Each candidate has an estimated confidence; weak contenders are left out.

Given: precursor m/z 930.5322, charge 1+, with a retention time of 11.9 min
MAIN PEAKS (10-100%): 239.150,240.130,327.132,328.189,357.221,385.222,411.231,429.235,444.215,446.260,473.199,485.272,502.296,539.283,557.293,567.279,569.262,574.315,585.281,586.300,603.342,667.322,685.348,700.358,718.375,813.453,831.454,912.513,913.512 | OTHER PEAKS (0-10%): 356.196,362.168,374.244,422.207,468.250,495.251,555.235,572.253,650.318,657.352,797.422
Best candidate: VIDTQQKV
Confidence: 99%
Calculated monoisotopic mass: 929.5182 Da; Precursor error: +7.2 ppm; Matched intensity: 75%; From protein: Prefoldin subunit 1 (PFDN1, O60925); Species: Homo sapiens; Measured neutral mass: 929.525 Da; Order not shown by the fragments: none
Peaks accounted for: b(6) = 685.348, y(5) = 603.342, b(5) = 557.293, precursor-NH3 = 913.512, b(7) = 813.453, y(6) = 718.375, b(5)-H2O = 539.283, b(4) = 429.235, y(5)-NH3 = 586.300, int(DTQQ) = 473.199, y(7) = 831.454, b(6)-H2O = 667.322, precursor-H2O = 912.513, y(4)-NH3 = 485.272, b(4)-H2O = 411.231, b(3) = 328.189, y(4) = 502.296, int(QQK) = 385.222, y(6)-H2O = 700.358, y(3) = 374.244, a(6) = 657.352

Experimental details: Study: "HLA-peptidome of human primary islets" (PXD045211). Sample: Homo sapiens. Conditions of this sample: material: pancreatic islets; clinical group: non-diabetic donor; treatment: none (untreated); extract: HLA class I-bound peptides (W6/32 immunoprecipitation). No digest: the peptides were measured without adding a protease. Recorded on timsTOF SCP.